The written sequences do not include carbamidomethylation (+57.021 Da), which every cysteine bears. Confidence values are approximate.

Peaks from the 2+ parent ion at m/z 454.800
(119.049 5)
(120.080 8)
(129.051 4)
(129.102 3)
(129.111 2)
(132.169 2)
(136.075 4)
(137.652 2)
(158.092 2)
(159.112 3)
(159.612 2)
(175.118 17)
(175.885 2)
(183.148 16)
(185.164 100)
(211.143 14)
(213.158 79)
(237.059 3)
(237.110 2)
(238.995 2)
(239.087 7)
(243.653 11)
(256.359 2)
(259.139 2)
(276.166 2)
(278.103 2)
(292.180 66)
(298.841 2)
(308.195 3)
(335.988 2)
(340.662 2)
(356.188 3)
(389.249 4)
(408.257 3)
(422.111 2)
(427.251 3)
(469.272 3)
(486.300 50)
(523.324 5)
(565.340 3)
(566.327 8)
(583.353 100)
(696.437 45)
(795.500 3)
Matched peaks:
- y5, 583.353
- a2, 185.164
- b2, 213.158
- y5++, 292.180
- y4, 486.300
- y6, 696.437
- y1, 175.118
- internal IP-CO, 183.148
- internal IP, 211.143
- y4++, 243.653
- y5-NH3, 566.327
- y3, 389.249
- internal IPP, 308.195
- y4-NH3, 469.272
- y5-H2O, 565.340
- y7, 795.500
- y2, 276.166
- y2-NH3, 259.139
- y1-NH3, 158.092
Interpretation: IVIPPLTR
Confidence: confident
Modifications: none
Calculated monoisotopic mass: 907.5855 Da
Intensity explained: 87%
Cleavages seen: 7 of 7
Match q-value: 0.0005
Order taken from the database: none

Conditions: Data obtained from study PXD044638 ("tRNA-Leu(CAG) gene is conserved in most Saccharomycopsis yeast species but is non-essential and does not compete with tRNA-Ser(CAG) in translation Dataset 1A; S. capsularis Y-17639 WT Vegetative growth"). In terms of species, the sample is from Saccharomycopsis capsularis. Recorded for this sample: strain: NRRL Y-17639; genotype: wild type; material: cells; medium: YPD agar; time: vegetative growth, 3 days. Proteolysis was carried out with trypsin. Peptides were fragmented with HCD and the spectra were recorded on Q Exactive.